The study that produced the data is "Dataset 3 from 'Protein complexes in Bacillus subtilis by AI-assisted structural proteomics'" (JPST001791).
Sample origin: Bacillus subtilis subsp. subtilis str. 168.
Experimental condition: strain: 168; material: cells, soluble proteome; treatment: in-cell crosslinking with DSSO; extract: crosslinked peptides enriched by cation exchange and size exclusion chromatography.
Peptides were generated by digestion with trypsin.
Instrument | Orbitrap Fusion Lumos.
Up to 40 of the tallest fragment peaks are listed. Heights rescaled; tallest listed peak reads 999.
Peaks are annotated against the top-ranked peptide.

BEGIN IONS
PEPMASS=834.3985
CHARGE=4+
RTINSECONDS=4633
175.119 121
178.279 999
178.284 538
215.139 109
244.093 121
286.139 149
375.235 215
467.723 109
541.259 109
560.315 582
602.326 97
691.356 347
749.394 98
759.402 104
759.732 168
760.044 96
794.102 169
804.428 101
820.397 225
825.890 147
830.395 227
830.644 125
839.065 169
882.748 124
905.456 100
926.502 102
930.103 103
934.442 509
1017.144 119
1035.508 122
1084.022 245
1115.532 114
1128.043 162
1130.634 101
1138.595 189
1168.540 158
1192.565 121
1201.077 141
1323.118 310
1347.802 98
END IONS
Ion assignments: 175.119 y1 | 215.139 int. LT | 244.093 int. NE | 286.139 b3 | 375.235 y3 | 467.723 y8 2+ | 541.259 y9 2+ | 560.315 y5 | 691.356 y6 | 820.397 y7 | 839.065 b23 3+ | 934.442 y8 | 1017.144 y27 3+ | 1084.022 b20 2+ | 1168.540 y10 | 1192.565 b22-NH3 2+ | 1201.077 b22 2+
Ranked matches:
1. GDLTETIEIHSKDELGELGESFNEMGQSLR (0.90)
Elemental formula: C140H224N38O54S | Precursor mass error: -0.7 ppm | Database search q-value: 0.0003 | From protein: Methyl-accepting chemotaxis protein McpB (mcpB, P39215) | Position in protein: 323-352 | Residues the ladder does not order: G1-L3, T4-E20, G26-Q27, S28-L29